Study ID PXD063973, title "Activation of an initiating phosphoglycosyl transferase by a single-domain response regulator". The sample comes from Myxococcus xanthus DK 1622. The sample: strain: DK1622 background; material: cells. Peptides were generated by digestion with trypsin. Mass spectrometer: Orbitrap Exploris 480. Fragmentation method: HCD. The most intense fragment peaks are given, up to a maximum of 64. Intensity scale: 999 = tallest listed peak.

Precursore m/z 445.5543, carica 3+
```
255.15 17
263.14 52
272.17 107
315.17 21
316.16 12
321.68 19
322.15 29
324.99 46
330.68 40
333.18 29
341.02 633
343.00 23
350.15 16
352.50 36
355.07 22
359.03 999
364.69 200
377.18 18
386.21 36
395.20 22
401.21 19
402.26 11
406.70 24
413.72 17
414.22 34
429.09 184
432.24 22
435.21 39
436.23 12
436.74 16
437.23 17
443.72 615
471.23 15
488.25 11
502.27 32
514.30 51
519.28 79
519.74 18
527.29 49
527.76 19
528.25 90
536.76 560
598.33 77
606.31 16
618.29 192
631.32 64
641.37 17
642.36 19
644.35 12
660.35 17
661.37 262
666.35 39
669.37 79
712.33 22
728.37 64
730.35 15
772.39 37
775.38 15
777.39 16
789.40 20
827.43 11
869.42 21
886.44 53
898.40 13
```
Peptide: VYWPEEEARR
Assignment confidence: near certain, 99%
Intensity explained: 33%
Bonds covered: 6 of 9
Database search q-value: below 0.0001
Protein: Universal stress family protein (MXAN_7164, Q1CWE6)
Residues: 192-201
Protein's organism: Myxococcus xanthus
Observed mass: 1333.641 Da
Residues the ladder does not order: A8-R10
Assigned peaks: 263.14 = b2 | 330.68 = y5++ | 395.20 = y6++ | 402.26 = y3 | 435.21 = y7-NH3++ | 443.72 = y7++ | 527.76 = y8-H2O++ | 528.25 = y8-NH3++ | 536.76 = y8++ | 618.29 = y9++ | 660.35 = y5 | 712.33 = internal PEEEAR | 869.42 = y7-NH3 | 886.44 = y7